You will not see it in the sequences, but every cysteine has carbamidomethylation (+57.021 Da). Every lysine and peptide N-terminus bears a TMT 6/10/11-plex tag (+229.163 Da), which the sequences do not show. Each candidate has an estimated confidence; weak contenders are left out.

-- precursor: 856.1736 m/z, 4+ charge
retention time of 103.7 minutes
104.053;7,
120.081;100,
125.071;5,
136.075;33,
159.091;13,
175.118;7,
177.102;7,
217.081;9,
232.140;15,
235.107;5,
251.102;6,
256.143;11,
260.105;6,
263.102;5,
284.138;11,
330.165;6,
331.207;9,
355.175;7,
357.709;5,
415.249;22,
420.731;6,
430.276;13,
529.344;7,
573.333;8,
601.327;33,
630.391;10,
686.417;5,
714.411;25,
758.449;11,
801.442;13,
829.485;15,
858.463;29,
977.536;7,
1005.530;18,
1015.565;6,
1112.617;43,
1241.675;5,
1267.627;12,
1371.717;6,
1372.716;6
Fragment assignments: y1 175.118; y2 232.140; y3 331.207; y4 430.276; y5 529.344; y6 630.391; y7 758.449; y8 829.485; y9 1015.565; y10 1112.617; y12 1371.717; b2 415.249; b3 601.327; b4 714.411; b5 801.442; b6 858.463; b7 1005.530; b9 1267.627; a3 573.333; a4 686.417; a7 977.536; int SE 217.081; int SF 235.107; int PW-CO 256.143; int MQ 260.105; int FD 263.102; int PW 284.138; int SEI 330.165; int PWA 355.175; imm. M 104.053; imm. F 120.081; imm. Y 136.075; imm. W 159.091; y12 isotope 1372.716
Possible identities: {"GQWLSGFFDYGSFSEIMQPWAQTVVVGR": "99%"}
Modified residues: only the fixed ones
Chemical formula: C157[13C]4H230N37[15N]O43S
Bond coverage: 18 of 27
Source protein: Acetyl-CoA carboxylase 1 (Acaca, Q5SWU9)
Position in protein: 1947-1974
Observed mass: 3420.665 Da

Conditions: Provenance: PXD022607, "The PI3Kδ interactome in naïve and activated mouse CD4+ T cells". Species sampled: Mus musculus. Protease for the digest: trypsin. Spectra were recorded on Q Exactive Plus using HCD fragmentation.